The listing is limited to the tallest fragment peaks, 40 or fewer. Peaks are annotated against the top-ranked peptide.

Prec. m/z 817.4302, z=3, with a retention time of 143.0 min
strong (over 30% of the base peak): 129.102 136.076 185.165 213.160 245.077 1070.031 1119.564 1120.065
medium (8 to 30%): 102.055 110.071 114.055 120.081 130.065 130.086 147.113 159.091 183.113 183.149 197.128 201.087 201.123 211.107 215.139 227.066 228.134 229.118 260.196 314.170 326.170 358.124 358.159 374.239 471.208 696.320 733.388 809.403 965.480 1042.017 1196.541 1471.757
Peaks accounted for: y1 +K (147.113), y2 +L (260.196), y3 +N (374.239), y6 +MDI (733.388), y12 (1471.757), y19++ (1070.031), y20++ +V (1119.564), b2 +LV (213.160), y1-H2O (129.102), y1-NH3 (130.086), a2 (185.165), internal IS-H2O (183.113), internal IS (201.123), internal NL (228.134), internal LD (229.118), internal PLD (326.170), imm. H (110.071), imm. W (159.091), y20++ 13C (1120.065)
Interpretation: LVVGDSAISHPLDWNLMDINLK (good, 90%)
PTMs: none; Intensity explained: 60%; Backbone bonds with an ion: 7 of 21; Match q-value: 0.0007; Protein's organism: Brugia malayi

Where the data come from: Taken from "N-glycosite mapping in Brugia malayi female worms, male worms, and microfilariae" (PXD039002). Species of origin: Brugia malayi. Sample details: material: microfilariae; time: microfilariae; treatment: PNGase F deglycosylation in 18O water; extract: total tryptic peptides (no enrichment). Enzyme: trypsin. The measurements used Q Exactive as the mass spectrometer and HCD for fragmentation.